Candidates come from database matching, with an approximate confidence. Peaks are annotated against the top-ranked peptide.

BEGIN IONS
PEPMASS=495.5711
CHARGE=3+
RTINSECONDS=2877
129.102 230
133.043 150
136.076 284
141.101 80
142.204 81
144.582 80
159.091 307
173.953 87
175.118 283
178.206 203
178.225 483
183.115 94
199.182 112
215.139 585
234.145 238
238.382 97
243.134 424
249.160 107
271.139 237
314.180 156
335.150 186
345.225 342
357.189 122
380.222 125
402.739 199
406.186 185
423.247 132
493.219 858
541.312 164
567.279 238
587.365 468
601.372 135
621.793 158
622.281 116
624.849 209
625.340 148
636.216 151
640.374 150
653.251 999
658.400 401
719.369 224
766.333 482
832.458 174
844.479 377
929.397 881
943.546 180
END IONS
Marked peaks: 133.04 (imm. C(cam)), 136.08 (imm. Y), 175.12 (y1), 215.14 (a2), 243.13 (b2), 314.18 (internal AK(+114.04)), 335.15 (y2), 406.19 (y3), 493.22 (y4), 621.79 (y9^2+), 636.22 (y5-NH3), 653.25 (y5), 719.37 (b5), 766.33 (y6), 832.46 (b6), 929.40 (y7)
Best hit: LEAK(+114.04)YLC(+57.02)SAC(+57.02)R 99%
Modified residues: a diglycine remnant of ubiquitin on K4, carbamidomethylation on C7 and carbamidomethylation on C10; Monoisotopic mass: 1483.6912 Da; Measured neutral mass: 1483.691 Da; Stretches of unproven order: L1-E2, A3-K4

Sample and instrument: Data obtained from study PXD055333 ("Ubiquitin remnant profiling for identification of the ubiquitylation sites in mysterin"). The sample under study is from Homo sapiens. Experimental condition: strain: HEK293T; material: cells; extract: K-ε-GG ubiquitin remnant peptide enrichment. enzyme=trypsin. Mass spectrometer Orbitrap Fusion Lumos, fragmentation HCD.